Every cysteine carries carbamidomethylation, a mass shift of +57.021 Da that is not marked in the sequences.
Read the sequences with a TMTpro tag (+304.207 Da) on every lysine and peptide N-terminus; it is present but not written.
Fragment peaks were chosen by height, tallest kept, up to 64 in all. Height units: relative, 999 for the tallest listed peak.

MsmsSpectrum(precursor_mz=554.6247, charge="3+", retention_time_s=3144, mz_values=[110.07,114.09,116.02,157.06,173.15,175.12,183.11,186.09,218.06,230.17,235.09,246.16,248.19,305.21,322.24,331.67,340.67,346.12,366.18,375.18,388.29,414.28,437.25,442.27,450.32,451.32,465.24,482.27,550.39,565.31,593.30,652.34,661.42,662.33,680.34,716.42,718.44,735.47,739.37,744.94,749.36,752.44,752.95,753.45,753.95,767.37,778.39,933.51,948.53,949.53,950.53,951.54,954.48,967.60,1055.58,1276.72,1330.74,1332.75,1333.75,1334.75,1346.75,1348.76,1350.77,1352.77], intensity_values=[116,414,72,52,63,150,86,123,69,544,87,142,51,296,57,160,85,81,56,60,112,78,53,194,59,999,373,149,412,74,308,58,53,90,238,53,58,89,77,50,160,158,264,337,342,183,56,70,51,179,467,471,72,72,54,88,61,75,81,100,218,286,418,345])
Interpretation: CQSSCGQVK
Posterior probability: 99%
Next best: none
Formula: C55[13C]14H118N16[15N]4O22S2
Intensity explained: 33%
Protein: Neurogenic locus notch homolog protein 2 (NOTCH2, Q04721)
Protein positions: 1342-1350
Neutral mass: 1660.852 Da
Order not shown by the fragments: G6-Q7
Fragment matches: 305.21 -> tag ion | 346.12 -> CGQ internal | 437.25 -> a1 | 451.32 -> y1 | 465.24 -> b1 | 550.39 -> y2 | 565.31 -> a2 | 593.30 -> b2 | 652.34 -> a3 | 661.42 -> y3-NH3 | 662.33 -> b3-H2O | 680.34 -> b3 | 718.44 -> y4-NH3 | 735.47 -> y4 | 739.37 -> a4 | 749.36 -> b4-H2O | 767.37 -> b4

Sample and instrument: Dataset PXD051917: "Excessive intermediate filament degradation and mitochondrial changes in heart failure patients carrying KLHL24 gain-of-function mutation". Species of origin: Homo sapiens. The protease used was trypsin. Fragmentation: HCD; instrument: Orbitrap Exploris 480.